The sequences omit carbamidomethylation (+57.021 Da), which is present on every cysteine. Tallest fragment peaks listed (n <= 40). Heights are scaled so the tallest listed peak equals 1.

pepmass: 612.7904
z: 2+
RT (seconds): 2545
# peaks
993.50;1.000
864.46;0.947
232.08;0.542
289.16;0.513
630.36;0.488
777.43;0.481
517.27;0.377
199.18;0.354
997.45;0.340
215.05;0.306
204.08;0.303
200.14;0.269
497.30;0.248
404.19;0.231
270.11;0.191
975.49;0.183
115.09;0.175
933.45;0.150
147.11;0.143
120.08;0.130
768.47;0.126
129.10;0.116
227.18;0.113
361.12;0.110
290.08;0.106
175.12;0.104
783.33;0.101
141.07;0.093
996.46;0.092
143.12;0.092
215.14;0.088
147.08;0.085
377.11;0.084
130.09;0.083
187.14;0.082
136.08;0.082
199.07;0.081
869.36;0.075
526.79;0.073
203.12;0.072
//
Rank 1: ACESFLLDNR
Certainty: confident, 99%
Theoretical neutral mass: 1223.5605 Da
Explained intensity: 66%
Cleavages seen: 8 of 9
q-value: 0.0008
From protein: Acyl-coenzyme A thioesterase 11 (Acot11, Q8VHQ9)
Protein's organism: Mus musculus
Identified fragments:
y8 993.50
y7 864.46
b2 232.08
y2 289.16
y5 630.36
y6 777.43
y4 517.27
LL-CO internal 199.18
a2 204.08
y3 404.19
y8-H2O 975.49
immonium F 120.08
LL internal 227.18
b3 361.12
CE internal 290.08
y1 175.12
CES internal 377.11

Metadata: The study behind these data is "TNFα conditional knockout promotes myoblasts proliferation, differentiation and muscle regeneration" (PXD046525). The sample material stems from Mus musculus. The study asks how loss of TNFα in muscle affects myoblast differentiation and which proteins in the TNFα pathway change. Primary myoblasts from floxed control and TNFα conditional knockout mice were differentiated for 2 days, and their nuclear and cytoplasmic proteins were profiled separately. Recorded for this sample: material: primary myoblasts; genotype: floxed control (Tnf flox); time: 2 days differentiation; extract: cytoplasmic protein fraction. Proteins were digested with trypsin. Precursors were fragmented using HCD; instrument: Orbitrap Exploris 480.